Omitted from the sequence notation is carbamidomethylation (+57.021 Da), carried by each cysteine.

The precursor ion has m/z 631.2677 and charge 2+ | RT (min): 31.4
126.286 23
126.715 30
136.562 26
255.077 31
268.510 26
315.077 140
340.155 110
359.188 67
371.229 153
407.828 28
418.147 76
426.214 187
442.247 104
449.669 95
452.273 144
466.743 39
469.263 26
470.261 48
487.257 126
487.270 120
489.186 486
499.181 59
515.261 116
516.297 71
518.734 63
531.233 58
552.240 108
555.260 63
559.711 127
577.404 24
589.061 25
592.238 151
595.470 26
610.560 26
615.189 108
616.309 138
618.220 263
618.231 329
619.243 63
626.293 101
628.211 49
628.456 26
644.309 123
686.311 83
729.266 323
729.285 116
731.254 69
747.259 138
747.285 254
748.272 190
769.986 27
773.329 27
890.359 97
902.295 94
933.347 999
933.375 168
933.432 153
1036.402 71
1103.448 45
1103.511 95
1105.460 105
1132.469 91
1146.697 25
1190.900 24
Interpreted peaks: 418.147 y2, 489.186 y3, 515.261 b5, 552.240 y8^2+, 616.309 a6, 618.231 y4, 626.293 b6-18, 644.309 b6, 729.266 y5-18, 747.259 y5, 933.347 y6, 1103.448 y8
Likeliest peptide: ASGLWEEAY[Phospho]R [0.99]
Chemical formula: C53H77N14O20P
Mass error: +2.6 ppm
Explained intensity: 40%
Backbone bonds with an ion: 6 of 9
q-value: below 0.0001
Species: Homo sapiens
Neutral mass: 1260.521 Da
Order not fixed by the main ion series: A1-S2, G3-L4, Y9-R10

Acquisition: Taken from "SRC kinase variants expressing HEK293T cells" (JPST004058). This sample is of Homo sapiens origin. Conditions of this sample: strain: HEK293T; material: cell lysate; extract: TiO2 phosphopeptide enrichment. Digestion of the proteins employed trypsin.